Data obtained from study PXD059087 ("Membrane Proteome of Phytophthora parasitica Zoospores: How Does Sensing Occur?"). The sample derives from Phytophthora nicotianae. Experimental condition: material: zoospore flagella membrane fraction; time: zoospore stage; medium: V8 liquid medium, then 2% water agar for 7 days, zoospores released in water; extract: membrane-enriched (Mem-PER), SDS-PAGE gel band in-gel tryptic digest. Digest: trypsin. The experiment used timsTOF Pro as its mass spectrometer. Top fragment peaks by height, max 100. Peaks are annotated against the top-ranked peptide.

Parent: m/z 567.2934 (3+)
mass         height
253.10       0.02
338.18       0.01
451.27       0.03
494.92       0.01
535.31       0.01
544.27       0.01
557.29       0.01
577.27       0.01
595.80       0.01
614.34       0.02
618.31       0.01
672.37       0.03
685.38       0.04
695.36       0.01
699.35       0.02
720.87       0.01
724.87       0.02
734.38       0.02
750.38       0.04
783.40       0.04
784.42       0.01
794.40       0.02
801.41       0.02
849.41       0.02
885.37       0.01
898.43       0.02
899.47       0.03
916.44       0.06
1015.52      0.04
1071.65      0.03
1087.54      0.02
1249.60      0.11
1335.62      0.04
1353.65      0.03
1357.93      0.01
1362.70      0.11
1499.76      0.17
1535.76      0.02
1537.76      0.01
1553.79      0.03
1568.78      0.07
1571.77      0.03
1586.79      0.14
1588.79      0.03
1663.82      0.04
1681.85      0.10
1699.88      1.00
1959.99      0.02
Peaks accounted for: 338.18 [b3+] | 451.27 [b4+] | 535.31 [y5+] | 614.34 [b5+] | 672.37 [y6+] | 685.38 [b6+] | 724.87 [b13-H2O++] | 750.38 [y13++] | 783.40 [y7-H2O+] | 801.41 [y7+] | 898.43 [y8-H2O+] | 899.47 [b8+] | 916.44 [y8+] | 1015.52 [y9+] | 1249.60 [y11+] | 1335.62 [b12-H2O+] | 1353.65 [b12+] | 1362.70 [y12+] | 1499.76 [y13+] | 1535.76 [b14-H2O+] | 1553.79 [b14+] | 1568.78 [y14-H2O+] | 1586.79 [y14+] | 1699.88 [parent+]
Putative peptide: LSHLYAVDEHSTLSK - 99%
Modified residues: none; Precursor mass error: +0.4 ppm; Explained intensity: 80%; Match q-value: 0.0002; Stretches of unproven order: S11-T12, L13-S14